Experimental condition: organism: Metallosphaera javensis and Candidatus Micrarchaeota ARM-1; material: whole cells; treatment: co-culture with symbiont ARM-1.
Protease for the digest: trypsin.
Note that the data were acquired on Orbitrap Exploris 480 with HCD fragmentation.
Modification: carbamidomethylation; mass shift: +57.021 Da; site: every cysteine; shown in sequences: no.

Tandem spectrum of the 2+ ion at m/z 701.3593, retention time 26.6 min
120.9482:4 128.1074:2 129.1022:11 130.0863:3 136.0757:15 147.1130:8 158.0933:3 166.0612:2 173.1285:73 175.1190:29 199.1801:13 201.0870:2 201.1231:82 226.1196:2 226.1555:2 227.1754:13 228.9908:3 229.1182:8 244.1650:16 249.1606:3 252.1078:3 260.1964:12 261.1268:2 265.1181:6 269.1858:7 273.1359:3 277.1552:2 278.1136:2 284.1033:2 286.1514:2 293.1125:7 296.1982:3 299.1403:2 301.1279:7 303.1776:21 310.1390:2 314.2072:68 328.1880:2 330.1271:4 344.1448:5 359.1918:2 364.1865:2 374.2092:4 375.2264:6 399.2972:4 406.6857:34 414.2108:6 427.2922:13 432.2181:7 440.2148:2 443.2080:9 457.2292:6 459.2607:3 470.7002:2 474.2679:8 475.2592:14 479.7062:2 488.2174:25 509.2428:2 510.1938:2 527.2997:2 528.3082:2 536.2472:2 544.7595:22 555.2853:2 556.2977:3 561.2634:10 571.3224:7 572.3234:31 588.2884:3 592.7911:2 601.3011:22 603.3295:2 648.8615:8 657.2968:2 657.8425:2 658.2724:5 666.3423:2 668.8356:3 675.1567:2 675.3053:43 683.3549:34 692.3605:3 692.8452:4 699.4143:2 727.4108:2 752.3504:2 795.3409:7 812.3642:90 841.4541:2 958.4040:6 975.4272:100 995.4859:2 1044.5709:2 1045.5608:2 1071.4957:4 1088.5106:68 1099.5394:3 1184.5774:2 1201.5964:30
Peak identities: 175.1190: y1+ +R; 303.1776: y2+ +Q; 432.2181: y3+ +E; 561.2634: y4+ +E; 675.3053: y5+ +N; 812.3642: y6+ +H; 406.6857: y6++; 975.4272: y7+ +Y; 488.2174: y7++; 1088.5106: y8+ +L; 544.7595: y8++; 1201.5964: y9+ +I; 601.3011: y9++; 657.8425: y10++ +I; 201.1231: b2+ +SI; 314.2072: b3+ +I; 427.2922: b4+ +L; 727.4108: b6+ +YH; 841.4541: b7+ +N; 1099.5394: b9+ +EE; 158.0933: y1-NH3+; 286.1514: y2-NH3+; 414.2108: y3-H2O+; 657.2968: y5-H2O+; 658.2724: y5-NH3+; 795.3409: y6-NH3+; 958.4040: y7-NH3+; 479.7062: y7-NH3++; 536.2472: y8-NH3++; 1184.5774: y9-NH3+; 592.7911: y9-NH3++; 296.1982: b3-H2O+; 173.1285: a2+; 399.2972: a4+; 699.4143: a6+; 692.3605: prec-H2O++; 692.8452: prec-NH3++; 199.1801: int. II-CO; 227.1754: int. II; 249.1606: int. LY-CO; 252.1078: int. HN; 273.1359: int. YH-CO; 277.1552: int. LY; 301.1279: int. YH; 510.1938: int. HNEE; 527.2997: int. ILYH; 136.0757: immonium Y
Ranking: {"SIILYHNEEQR": "99%"}
Mods: none | Elemental formula: C61H96N18O20 | Calculated monoisotopic mass: 1400.7048 Da | Precursor error: -0.6 ppm | Backbone bonds with an ion: 10 of 10 | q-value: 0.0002